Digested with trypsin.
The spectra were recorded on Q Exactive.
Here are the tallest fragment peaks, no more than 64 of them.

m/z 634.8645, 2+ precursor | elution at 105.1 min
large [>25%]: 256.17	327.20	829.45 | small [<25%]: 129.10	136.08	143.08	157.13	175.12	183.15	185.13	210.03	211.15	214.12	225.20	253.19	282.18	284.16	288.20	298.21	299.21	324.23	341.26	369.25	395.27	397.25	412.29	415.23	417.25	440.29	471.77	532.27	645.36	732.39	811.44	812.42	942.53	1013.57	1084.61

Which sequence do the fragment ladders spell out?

The precursor has m/z 634.8645 and charge 2+, which gives a neutral mass of 1267.714 Da.

Starting from water plus a proton (19.018), the y series reads from the C-terminus:
y1 175.12: +156.10 = R
y2 288.20: +113.08 = L/I
y3 417.25: +129.05 = E
y4 532.27: +115.02 = D
y5 645.36: +113.09 = L/I
y6 732.39: +87.03 = S
y7 829.45: +97.06 = P
y8 942.53: +113.08 = L/I
y9 1013.57: +71.04 = A
y10 1084.61: +71.04 = A
From the last y ion up to MH+: 184.11 = tentatively A + L/I, order unknown

The b ions, taken from the N-terminus, build up from a proton (1.007):
b2 185.13: +184.12 = tentatively A + L/I, order unknown
b3 256.17: +71.04 = A
b4 327.20: +71.03 = A
b5 440.29: +113.09 = L/I

That gives [184.12]AALPSLDELR; these steps do not settle the rest. Each L may be isoleucine.

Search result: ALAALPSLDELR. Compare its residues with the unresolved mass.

Gap 184.12 -> AL (184.121)
The peptide's calculated mass is 1267.714 Da.

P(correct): 99%
Fragment matches: 829.45 (y7); 256.17 (b3); 327.20 (b4); 185.13 (b2); 157.13 (a2); 1084.61 (y10); 942.53 (y8); 415.23 (y7(2+)); 1013.57 (y9); 299.21 (a4); 417.25 (y3); 412.29 (a5); 369.25 (int. LAAL); 211.15 (int. LP); 288.20 (y2); 732.39 (y6); 175.12 (y1); 440.29 (b5); 282.18 (int. ALP); 812.42 (y7-NH3); 143.08 (int. AA); 811.44 (y7-H2O); 471.77 (y8(2+)); 645.36 (y5); 532.27 (y4); 183.15 (int. LP-CO)